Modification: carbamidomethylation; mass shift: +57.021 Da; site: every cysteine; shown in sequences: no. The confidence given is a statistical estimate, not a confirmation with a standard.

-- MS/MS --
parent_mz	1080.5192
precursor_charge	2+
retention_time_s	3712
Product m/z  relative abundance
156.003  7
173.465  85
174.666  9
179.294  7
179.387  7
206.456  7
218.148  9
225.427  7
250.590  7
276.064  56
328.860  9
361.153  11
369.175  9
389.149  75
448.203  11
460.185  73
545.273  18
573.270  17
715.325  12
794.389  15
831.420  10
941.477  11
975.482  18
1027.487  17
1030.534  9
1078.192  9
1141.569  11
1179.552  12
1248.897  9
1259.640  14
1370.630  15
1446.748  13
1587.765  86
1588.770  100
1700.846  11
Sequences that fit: unassigned
Measured neutral mass: 2159.024 Da

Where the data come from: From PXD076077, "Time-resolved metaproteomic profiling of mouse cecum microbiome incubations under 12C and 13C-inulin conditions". Cecal microbial cells incubated anaerobically at 37 °C in 10-fold diluted Gifu medium with 4 g/l inulin or U-13C-inulin; proteins trypsin-digested; label-free DDA LC-MS/MS on Orbitrap Fusion. Cleaved with trypsin. Acquisition: HCD on Orbitrap Fusion.